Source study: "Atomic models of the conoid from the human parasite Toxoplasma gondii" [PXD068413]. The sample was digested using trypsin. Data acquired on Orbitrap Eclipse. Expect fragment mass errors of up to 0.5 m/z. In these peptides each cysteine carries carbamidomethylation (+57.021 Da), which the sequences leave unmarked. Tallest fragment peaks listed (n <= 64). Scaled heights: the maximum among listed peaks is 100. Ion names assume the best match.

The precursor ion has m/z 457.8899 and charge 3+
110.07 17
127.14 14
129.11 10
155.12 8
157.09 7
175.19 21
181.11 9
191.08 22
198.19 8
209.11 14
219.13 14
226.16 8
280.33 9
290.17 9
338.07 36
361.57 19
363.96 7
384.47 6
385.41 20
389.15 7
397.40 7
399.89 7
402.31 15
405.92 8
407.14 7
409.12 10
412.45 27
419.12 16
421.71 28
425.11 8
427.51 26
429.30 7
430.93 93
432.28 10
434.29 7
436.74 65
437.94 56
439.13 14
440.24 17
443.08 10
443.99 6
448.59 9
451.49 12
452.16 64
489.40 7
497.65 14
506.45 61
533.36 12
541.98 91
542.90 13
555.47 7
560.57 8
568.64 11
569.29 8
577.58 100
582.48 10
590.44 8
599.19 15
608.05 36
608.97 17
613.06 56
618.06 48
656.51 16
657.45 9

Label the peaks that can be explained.
* 175.19 = y1 +R
* 489.40 = y4 +ASR
* 402.31 = y7²⁺ +ENA
* 506.45 = y9²⁺ +HA
* 541.98 = y10²⁺ +A
* 577.58 = y11²⁺ +A
* 613.06 = y12²⁺ +A
* 219.13 = b2 +M[Oxidation]A
* 290.17 = b3 +A
* 569.29 = b6 +AHA
* 599.19 = b12²⁺
* 157.09 = y1-H2O
* 191.08 = a2
* 338.07 = y6²⁺ or y9³⁺
* 452.16 = precursor-H2O³⁺
* 110.07 = Imm-H

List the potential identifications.
M[Oxidation]AAAHAENAASRR (confidence 99%)